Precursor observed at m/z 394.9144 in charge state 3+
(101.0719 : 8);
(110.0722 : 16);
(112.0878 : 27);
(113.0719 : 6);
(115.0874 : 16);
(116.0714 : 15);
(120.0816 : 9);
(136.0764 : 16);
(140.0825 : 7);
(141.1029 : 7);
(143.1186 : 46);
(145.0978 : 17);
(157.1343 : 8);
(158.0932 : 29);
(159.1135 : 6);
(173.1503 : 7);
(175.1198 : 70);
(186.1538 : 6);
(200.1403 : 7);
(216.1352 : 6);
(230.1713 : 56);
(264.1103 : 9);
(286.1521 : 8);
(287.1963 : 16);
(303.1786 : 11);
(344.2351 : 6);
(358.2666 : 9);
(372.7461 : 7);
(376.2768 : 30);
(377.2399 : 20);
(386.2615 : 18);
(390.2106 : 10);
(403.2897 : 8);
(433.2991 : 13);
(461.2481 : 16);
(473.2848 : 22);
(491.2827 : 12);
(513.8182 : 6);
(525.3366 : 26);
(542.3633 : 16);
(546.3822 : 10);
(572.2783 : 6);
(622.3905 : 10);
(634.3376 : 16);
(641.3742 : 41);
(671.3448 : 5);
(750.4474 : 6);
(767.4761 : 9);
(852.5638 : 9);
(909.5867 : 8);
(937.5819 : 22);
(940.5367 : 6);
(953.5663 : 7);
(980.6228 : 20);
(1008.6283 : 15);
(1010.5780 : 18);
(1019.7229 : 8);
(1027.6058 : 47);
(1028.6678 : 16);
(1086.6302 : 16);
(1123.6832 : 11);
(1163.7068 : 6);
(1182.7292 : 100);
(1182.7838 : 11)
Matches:
1) [TMT6plex]-GVRPAGLGAR: confident, 99%
Modifications: a TMT 6/10/11-plex tag on the N-terminus
Formula: C48[13C]4H92N17[15N]O13
Precursor error: +1.5 ppm
Share of listed intensity explained: 51%
Bond coverage: 8 of 9
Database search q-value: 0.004
Cleavage: one end was not made by the enzyme
Annotated peaks:
(101.0719 : 8) "none";
(110.0722 : 16) "none";
(112.0878 : 27) "R-NH3 immonium";
(113.0719 : 6) "none";
(115.0874 : 16) "none";
(116.0714 : 15) "none";
(120.0816 : 9) "none";
(136.0764 : 16) "none";
(140.0825 : 7) "none";
(141.1029 : 7) "none";
(143.1186 : 46) "none";
(145.0978 : 17) "none";
(157.1343 : 8) "none";
(158.0932 : 29) "y_1-NH3";
(159.1135 : 6) "none";
(173.1503 : 7) "none";
(175.1198 : 70) "y_1";
(186.1538 : 6) "none";
(200.1403 : 7) "none";
(216.1352 : 6) "none";
(230.1713 : 56) "cleaved tag";
(264.1103 : 9) "none";
(286.1521 : 8) "y_3-NH3";
(287.1963 : 16) "b_1";
(303.1786 : 11) "y_3";
(344.2351 : 6) "none";
(358.2666 : 9) "a_2";
(372.7461 : 7) "none";
(376.2768 : 30) "none";
(377.2399 : 20) "none";
(386.2615 : 18) "b_2";
(390.2106 : 10) "none";
(403.2897 : 8) "none";
(433.2991 : 13) "none";
(461.2481 : 16) "none";
(473.2848 : 22) "y_5";
(491.2827 : 12) "none";
(513.8182 : 6) "none";
(525.3366 : 26) "b_3-NH3";
(542.3633 : 16) "b_3";
(546.3822 : 10) "none";
(572.2783 : 6) "none";
(622.3905 : 10) "b_4-NH3";
(634.3376 : 16) "none";
(641.3742 : 41) "y_7";
(671.3448 : 5) "none";
(750.4474 : 6) "b_6-NH3";
(767.4761 : 9) "b_6";
(852.5638 : 9) "none";
(909.5867 : 8) "a_8";
(937.5819 : 22) "b_8";
(940.5367 : 6) "none";
(953.5663 : 7) "none";
(980.6228 : 20) "a_9";
(1008.6283 : 15) "b_9";
(1010.5780 : 18) "none";
(1019.7229 : 8) "none";
(1027.6058 : 47) "none";
(1028.6678 : 16) "none";
(1086.6302 : 16) "none";
(1123.6832 : 11) "none";
(1163.7068 : 6) "none";
(1182.7292 : 100) "precursor";
(1182.7838 : 11) "none"

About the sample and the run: The sample under study is from Cupriavidus necator H16. Sample conditions: strain: H16; material: cells. The digesting enzyme was trypsin. The experiment used Q Exactive as its mass spectrometer. Fragment m/z values are singly charged equivalents where a charge could be assigned, and as recorded otherwise.